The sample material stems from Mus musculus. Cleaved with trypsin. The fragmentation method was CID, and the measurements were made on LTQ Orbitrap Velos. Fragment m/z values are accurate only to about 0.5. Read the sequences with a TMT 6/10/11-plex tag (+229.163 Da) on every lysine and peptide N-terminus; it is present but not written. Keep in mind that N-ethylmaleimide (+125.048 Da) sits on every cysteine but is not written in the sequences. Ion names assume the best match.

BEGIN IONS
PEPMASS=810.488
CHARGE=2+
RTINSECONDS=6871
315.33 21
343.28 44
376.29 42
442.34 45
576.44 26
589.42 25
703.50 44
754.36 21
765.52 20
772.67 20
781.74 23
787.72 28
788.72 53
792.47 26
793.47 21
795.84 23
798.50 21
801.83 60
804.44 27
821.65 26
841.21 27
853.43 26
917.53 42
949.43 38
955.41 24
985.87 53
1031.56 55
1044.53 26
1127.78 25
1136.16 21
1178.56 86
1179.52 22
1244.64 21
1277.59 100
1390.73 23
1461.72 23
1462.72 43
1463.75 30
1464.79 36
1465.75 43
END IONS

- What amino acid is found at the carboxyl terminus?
  Lysine [K].

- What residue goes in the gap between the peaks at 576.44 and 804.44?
  Observed 228.00, residue mass 228.06, matched to cysteine (C) with N-ethylmaleimide.

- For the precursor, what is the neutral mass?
  1618.961 Da, calculated as (m/z − 1.00728) × 2.

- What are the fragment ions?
  376.29: y1; 576.44: y3; 804.44: y4; 917.53: y5; 1031.56: y6; 1178.56: y7; 1277.59: y8; 343.28: b1; 442.34: b2; 589.42: b3; 703.50: b4; 1044.53: b6; 1244.64: b8; 798.50: b5-H2O; 315.33: a1; 801.83: p-H2O^2; 1179.52: y7 iso1

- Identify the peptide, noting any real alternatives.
  IVFNLCSLK
Match confidence: firm, 99%

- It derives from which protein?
  Gem-associated protein 5 (Gemin5, Q8BX17), residues 336 to 344.

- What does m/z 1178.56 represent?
  Identity of m/z 1178.56: y7 - the last 7 residues (FNLCSLK), charge 1+.

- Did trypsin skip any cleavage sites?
  No site was missed.

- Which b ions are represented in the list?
  b1, b2, b3, b4, b6 and b8.